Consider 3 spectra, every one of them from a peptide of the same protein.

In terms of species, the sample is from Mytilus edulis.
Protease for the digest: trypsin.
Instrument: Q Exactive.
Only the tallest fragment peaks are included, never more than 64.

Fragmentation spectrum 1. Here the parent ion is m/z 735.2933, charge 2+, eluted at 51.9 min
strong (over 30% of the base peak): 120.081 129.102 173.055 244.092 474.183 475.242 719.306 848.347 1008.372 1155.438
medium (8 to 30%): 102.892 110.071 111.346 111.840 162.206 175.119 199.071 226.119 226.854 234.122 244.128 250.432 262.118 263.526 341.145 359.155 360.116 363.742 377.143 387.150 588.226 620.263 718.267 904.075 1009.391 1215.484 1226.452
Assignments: Imm-H (110.071) | Imm-F (120.081) | b2 (173.055) | y1 (175.119) | b3 (244.092) | y3 (475.242) | y5 (719.306) | y6 (848.347) | y7 (1008.372) | y8 (1155.438)
Putative peptide: DGAAFC(+57.02)EEDYHR, 0.99

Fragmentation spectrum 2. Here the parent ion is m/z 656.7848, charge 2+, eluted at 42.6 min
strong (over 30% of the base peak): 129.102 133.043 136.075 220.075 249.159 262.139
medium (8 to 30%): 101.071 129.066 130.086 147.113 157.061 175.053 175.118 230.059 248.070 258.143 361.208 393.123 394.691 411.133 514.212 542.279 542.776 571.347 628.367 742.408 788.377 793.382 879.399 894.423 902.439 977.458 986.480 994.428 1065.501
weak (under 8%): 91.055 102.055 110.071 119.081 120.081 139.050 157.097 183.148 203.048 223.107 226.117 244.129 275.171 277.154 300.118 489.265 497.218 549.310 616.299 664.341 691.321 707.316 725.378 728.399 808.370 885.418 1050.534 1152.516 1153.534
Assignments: y1-H2O (129.102) | y1-NH3 (130.086) | a1 (133.043) | Imm-Y (136.075) | y1 (147.113) | a2 (220.075) | b2-H2O (230.059) | y2-H2O (244.129) | b2 (248.070) | y2 (262.139) | y3 (361.208) | b3-H2O (393.123) | b3 (411.133) | y5 (571.347) | y6 (628.367) | y7-NH3 (725.378) | y7 (742.408) | y8-NH3 (885.418) | y8 (902.439) | y9 (1065.501)
Putative peptide: C(+57.02)SYC(+57.02)NGPIVDK, 0.99

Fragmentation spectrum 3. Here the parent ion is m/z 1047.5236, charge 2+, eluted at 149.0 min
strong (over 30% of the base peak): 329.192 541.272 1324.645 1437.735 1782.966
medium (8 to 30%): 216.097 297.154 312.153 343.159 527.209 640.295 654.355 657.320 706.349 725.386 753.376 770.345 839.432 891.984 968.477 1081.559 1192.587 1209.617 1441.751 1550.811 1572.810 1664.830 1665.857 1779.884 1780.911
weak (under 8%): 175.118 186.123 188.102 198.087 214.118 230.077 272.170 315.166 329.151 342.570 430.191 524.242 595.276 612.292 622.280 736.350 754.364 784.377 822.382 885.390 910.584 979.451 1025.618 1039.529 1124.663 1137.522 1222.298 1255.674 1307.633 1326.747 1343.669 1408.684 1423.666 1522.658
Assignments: y1 (175.118) | a2 (188.102) | b2-H2O (198.087) | b2 (216.097) | int DN (230.077) | y2 (272.170) | b3-H2O (297.154) | b3 (315.166) | y3 (329.192) | int DNL (343.159) | b4 (430.191) | y5-NH3 (524.242) | b5-NH3 (527.209) | y5 (541.272) | b6-NH3 (640.295) | y6 (654.355) | b6 (657.320) | y7 (725.386) | b7-NH3 (753.376) | y8 (839.432) | y9 (968.477) | y10 (1081.559) | y11-NH3 (1192.587) | y11 (1209.617) | y12-NH3 (1307.633) | y12 (1324.645) | b13-NH3 (1423.666) | y13 (1437.735) | y14 (1550.811) | y16 (1779.884)
Putative peptide: NTVDNLLDQLENALPDGPR, 0.99

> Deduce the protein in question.
PXN (MEDL_15330, A0A8S3R120).

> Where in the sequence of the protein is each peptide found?
NTVDNLLDQLENALPDGPR (42-60), DGAAFCEEDYHR (231-242), CSYCNGPIVDK (248-258).

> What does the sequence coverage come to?
Together they cover 42 out of 422 residues (10%).